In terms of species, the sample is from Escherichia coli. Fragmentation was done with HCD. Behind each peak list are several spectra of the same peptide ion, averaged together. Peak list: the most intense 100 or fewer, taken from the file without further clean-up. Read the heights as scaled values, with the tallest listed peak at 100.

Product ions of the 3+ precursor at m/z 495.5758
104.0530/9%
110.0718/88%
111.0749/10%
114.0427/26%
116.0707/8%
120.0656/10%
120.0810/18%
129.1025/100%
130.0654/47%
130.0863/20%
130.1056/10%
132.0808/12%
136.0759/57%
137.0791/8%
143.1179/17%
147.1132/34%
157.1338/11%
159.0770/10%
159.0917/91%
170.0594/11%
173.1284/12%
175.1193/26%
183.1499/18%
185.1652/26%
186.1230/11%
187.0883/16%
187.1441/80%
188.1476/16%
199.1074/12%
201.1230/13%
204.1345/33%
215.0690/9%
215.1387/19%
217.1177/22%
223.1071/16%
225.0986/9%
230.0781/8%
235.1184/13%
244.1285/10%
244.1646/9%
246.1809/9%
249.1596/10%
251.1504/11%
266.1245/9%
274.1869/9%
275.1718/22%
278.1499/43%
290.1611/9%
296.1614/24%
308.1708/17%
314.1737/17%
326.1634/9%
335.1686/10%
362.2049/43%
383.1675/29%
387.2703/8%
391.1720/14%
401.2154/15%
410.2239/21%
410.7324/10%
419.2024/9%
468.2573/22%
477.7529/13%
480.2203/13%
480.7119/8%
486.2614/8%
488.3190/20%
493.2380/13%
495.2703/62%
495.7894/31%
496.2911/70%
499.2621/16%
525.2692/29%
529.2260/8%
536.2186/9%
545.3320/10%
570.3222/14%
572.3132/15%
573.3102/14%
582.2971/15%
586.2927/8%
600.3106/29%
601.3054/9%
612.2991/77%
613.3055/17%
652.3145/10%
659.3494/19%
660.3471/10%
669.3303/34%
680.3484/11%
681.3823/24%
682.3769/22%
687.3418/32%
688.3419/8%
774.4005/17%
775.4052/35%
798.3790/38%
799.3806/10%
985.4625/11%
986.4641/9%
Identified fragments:
y_1 +K 147.1132
y_2 +G 204.1345
y_3 +A 275.1718
y_4 +S 362.2049
y_5 +Y 525.2692
y_6 +S 612.2991
y_7 +W 798.3790
b_4 499.2621
b_5 +T 600.3106
b_6 +S 687.3418
y_1-H2O 129.1025
y_1-NH3 130.0863
y_2-H2O 186.1230
b_5-H2O 582.2971
b_6-H2O 669.3303
b_6-H2O^2 335.1686
a_5 572.3132
a_6 659.3494
immonium Y 136.0759
immonium W 159.0917
y_1-H2O 13C 130.1056
immonium Y 13C 137.0791
b_5 13C 601.3054
y_6 13C 613.3055
a_6 13C 660.3471
b_6 13C 688.3419
y_7 13C 799.3806
Candidate: LRDNTSWSYSAGK
Estimated probability: 99%
Modifications: none
Chemical formula: C64H97N19O22
Calculated monoisotopic mass: 1483.7056 Da
Explained intensity: 37%
Bond coverage: 9 of 12